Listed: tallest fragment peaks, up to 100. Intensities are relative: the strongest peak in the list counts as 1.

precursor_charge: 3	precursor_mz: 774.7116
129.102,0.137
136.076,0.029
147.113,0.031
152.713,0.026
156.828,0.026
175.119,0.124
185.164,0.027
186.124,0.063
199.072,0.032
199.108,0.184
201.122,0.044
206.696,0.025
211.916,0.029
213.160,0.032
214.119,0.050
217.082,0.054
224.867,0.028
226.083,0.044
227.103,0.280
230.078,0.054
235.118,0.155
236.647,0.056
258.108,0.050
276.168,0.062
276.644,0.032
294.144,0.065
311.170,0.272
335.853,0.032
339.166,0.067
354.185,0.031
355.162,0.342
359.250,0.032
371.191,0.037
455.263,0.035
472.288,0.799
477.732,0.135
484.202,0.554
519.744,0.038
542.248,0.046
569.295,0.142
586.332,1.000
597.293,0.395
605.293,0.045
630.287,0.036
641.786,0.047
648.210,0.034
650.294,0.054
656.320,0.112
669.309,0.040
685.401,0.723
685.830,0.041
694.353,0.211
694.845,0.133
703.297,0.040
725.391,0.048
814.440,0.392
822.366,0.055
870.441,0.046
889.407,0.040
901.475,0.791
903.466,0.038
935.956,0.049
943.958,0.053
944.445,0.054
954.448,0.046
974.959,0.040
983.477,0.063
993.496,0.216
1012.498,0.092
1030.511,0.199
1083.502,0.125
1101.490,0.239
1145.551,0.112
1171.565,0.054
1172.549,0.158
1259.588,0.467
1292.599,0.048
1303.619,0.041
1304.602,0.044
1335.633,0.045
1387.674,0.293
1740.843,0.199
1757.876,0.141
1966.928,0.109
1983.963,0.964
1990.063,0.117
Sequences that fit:
1. [Gln->pyro-Glu]-QNIPEQEIKNDESEVNPVTR: 99%
Calculated mass: 2321.1135 Da | Bond coverage: 16 of 19 | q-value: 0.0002 | Protein: Protein AATF (LOC113506159, A0A7E5WWA5) | Taxon: Trichoplusia ni | Measured neutral mass: 2321.113 Da
Fragment matches: {"y1": 175.119, "int VN-CO": 186.124, "int ES-H2O": 199.072, "int PE-CO": 199.108, "int VT": 201.122, "int VN": 214.119, "int ES": 217.082, "b2": 226.083, "int PE": 227.103, "int ND": 230.078, "y4 2+": 236.647, "int EQ": 258.108, "y2": 276.168, "a3": 311.170, "b3": 339.166, "int PEQ": 355.162, "int QEI": 371.191, "y4-NH3": 455.263, "y4": 472.288, "int PEQE": 484.202, "y5": 586.332, "y11 2+": 630.287, "y6": 685.401, "y12-NH3 2+": 685.830, "y12 2+": 694.353, "y7": 814.440, "b7": 822.366, "y15-H2O 2+": 870.441, "y8": 901.475, "y16 2+": 943.958, "y17-H2O 2+": 983.477, "y9-H2O": 1012.498, "y9": 1030.511, "y10": 1145.551, "y11": 1259.588, "b11": 1292.599, "y12": 1387.674, "y15-NH3": 1740.843, "y15": 1757.876, "y17-NH3": 1966.928, "y17": 1983.963}

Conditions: The study's record names Spodoptera frugiperda and Trichoplusia ni. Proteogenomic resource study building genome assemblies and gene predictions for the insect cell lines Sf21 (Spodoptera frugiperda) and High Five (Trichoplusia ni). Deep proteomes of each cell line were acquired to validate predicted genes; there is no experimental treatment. Experimental condition: strain: High Five; material: cells; extract: tryptic peptides, high pH reversed-phase prefractionated; method: MaxQuant Andromeda peak list, HCD FTMS. The digestion used trypsin. Peaks come from MaxQuant's processed lists, in which most multiply charged fragments are given as 1+.